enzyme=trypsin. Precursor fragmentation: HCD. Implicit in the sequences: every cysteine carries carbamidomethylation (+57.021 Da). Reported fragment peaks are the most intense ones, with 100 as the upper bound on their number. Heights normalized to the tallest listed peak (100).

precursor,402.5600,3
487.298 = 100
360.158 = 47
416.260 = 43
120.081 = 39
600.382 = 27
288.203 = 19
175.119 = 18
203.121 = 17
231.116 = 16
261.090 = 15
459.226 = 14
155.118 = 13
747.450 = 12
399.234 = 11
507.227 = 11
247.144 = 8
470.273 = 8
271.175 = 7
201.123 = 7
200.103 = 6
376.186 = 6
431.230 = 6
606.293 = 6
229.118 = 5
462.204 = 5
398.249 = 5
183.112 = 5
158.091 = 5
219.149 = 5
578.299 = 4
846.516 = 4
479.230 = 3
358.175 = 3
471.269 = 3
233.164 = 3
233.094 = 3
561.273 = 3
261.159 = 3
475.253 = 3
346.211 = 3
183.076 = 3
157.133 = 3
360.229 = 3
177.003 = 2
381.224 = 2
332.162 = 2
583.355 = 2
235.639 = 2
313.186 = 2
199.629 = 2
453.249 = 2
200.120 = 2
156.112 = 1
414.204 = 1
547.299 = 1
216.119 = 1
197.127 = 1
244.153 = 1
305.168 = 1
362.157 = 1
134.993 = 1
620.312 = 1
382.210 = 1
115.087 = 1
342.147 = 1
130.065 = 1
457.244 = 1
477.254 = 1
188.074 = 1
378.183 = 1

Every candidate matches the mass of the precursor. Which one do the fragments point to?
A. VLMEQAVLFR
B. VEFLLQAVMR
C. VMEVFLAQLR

Answer: C (VMEVFLAQLR).

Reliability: high
Fragment matches:
487.298: y4
360.158: b3
416.260: y3
120.081: imm F
600.382: y5
288.203: y2
175.119: y1
203.121: a2
231.116: b2
261.090: internal ME
459.226: b4
747.450: y6
399.234: y3-NH3
507.227: internal MEVF
247.144: internal VF
470.273: y4-NH3
271.175: y2-NH3
201.123: internal EV-CO
200.103: internal AQ
376.186: internal EVF
431.230: a4
606.293: b5
229.118: internal EV
398.249: y3-H2O
158.091: y1-NH3
219.149: internal VF-CO
578.299: a5
846.516: y7
358.175: internal EVF-H2O
233.164: internal FL-CO
233.094: internal ME-CO
261.159: internal FL
360.229: internal VFL
332.162: a3
583.355: y5-NH3
235.639: y4-NH3 2+
313.186: internal LAQ
200.120: y3-NH3 2+
244.153: y4 2+
342.147: b3-H2O